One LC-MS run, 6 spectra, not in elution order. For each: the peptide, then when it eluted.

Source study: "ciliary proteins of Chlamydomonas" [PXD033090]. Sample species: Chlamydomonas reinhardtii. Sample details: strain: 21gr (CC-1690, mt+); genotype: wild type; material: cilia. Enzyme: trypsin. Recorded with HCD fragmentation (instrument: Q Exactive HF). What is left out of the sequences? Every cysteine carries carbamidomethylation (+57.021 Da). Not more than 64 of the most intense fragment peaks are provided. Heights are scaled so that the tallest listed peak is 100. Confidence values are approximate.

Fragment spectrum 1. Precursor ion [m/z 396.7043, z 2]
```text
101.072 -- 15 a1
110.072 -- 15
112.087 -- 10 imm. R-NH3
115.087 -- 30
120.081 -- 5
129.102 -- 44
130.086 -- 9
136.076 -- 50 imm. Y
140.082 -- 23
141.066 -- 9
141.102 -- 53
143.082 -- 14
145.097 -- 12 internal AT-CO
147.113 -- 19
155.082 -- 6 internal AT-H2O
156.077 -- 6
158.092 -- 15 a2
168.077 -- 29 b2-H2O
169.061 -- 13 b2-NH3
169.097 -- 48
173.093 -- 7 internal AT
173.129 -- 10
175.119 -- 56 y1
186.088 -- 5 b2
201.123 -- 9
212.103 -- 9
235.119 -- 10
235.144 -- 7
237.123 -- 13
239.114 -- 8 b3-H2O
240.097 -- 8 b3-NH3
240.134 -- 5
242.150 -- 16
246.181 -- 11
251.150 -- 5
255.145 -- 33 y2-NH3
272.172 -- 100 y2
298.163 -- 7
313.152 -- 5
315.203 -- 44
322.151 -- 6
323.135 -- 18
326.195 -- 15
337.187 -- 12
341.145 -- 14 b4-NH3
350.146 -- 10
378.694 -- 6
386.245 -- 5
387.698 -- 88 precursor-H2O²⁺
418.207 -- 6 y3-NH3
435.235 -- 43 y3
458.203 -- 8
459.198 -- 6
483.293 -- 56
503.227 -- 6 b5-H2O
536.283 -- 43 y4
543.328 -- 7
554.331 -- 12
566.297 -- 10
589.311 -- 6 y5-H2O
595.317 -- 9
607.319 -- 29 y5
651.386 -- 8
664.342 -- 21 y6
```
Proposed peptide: QGATYPR
Match probability: 0.99
Other contenders: none found
tR = 5.6 min

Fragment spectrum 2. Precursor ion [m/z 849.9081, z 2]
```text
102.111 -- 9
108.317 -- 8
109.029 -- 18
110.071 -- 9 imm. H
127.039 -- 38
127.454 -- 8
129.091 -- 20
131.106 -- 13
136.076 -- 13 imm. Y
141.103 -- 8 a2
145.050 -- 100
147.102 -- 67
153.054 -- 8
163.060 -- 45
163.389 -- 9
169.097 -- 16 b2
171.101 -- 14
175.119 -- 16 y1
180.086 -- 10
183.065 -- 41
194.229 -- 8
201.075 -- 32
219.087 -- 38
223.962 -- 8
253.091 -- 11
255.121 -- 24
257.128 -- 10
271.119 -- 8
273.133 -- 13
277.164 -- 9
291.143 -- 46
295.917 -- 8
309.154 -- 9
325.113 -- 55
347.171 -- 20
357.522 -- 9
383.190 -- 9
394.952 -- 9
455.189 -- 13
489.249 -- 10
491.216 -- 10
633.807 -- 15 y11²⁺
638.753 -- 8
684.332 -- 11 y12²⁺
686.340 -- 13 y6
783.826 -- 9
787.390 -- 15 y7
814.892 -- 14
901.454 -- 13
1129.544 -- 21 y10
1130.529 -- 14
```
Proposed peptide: APYTHDINTPTPSER
Match probability: 0.99
Other contenders: none found
tR = 32.1 min

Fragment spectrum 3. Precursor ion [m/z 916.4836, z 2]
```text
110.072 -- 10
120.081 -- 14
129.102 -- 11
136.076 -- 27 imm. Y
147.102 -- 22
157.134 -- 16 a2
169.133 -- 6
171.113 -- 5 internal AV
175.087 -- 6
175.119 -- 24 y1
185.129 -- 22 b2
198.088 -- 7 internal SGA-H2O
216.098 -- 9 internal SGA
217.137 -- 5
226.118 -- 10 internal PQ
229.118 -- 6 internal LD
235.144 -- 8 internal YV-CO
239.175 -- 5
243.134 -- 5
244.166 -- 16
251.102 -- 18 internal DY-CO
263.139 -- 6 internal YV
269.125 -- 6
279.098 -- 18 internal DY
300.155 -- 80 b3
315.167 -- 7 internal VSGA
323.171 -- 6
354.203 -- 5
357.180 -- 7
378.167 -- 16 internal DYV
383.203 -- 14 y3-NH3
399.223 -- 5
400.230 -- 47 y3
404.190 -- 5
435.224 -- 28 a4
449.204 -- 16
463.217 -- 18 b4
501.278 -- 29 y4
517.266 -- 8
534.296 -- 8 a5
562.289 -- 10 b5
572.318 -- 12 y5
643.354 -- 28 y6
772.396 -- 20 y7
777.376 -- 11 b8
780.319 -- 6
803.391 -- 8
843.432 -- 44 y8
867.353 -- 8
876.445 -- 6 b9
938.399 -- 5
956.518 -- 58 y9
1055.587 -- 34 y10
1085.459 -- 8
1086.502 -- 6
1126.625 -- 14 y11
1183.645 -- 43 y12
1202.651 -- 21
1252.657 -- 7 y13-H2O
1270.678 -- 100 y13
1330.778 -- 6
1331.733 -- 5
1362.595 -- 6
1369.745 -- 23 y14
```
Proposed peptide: ALDYVSGAVLAEAATPQR
Match probability: 0.99
Other contenders: none found
tR = 111.1 min

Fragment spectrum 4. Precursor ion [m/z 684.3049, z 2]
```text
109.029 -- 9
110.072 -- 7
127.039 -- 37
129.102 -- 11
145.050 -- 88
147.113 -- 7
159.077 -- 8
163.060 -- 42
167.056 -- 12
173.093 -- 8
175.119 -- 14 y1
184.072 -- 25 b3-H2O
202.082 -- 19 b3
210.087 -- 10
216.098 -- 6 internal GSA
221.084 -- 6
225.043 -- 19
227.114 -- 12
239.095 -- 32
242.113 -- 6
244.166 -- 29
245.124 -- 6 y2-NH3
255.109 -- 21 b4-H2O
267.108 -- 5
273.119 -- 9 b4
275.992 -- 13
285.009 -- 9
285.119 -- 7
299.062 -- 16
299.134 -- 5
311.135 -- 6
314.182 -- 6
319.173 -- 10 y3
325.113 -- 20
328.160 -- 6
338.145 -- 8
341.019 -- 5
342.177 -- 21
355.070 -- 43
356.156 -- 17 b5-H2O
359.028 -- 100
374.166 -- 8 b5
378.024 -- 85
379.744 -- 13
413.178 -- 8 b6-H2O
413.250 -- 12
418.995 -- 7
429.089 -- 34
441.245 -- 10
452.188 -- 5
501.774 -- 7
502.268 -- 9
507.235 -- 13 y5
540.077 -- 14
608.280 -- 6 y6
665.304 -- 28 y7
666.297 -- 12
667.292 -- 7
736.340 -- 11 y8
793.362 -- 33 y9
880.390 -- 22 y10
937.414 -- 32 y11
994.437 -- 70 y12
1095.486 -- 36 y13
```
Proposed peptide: GGSATGGSGAGTGMGSR
Match probability: 0.99
Other contenders: none found
tR = 5.8 min

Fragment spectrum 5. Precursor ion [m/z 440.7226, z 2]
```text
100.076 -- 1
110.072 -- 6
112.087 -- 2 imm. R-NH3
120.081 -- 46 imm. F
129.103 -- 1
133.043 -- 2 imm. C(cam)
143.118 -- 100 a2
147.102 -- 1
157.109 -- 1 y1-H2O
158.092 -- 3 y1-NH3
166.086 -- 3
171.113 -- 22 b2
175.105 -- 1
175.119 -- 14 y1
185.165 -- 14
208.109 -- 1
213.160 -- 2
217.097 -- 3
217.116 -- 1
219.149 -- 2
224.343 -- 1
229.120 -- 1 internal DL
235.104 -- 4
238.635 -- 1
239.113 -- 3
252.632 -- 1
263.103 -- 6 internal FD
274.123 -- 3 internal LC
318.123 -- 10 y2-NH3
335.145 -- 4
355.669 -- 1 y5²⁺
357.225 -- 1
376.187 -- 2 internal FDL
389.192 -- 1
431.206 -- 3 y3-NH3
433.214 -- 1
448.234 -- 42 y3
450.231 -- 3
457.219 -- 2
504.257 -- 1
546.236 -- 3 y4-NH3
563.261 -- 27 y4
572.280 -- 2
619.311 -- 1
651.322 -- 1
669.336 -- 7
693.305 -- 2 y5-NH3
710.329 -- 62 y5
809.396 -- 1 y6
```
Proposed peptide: AVFDLCR
Match probability: 0.99
Other contenders: none found
tR = 53.1 min

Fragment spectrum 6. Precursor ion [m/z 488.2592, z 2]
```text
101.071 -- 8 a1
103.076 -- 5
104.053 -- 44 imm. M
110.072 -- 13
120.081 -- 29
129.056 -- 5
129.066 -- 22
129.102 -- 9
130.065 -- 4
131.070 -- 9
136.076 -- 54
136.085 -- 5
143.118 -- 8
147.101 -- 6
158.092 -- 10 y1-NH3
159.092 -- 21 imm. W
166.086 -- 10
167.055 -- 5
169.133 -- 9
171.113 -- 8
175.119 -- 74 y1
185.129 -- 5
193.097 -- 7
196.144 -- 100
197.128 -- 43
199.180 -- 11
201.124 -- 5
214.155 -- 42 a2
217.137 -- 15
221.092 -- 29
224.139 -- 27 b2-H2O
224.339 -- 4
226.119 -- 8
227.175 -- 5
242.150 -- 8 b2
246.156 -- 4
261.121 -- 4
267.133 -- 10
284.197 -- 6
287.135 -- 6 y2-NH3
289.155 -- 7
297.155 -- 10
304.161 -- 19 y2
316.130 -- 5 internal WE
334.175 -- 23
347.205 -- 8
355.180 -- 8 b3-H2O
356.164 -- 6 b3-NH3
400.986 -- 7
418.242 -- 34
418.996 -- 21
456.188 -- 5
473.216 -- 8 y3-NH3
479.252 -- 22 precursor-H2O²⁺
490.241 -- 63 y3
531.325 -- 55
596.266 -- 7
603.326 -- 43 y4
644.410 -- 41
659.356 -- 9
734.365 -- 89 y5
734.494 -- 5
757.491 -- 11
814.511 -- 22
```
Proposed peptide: QIMLWER
Match probability: 0.99
Other contenders: none found
tR = 79.0 min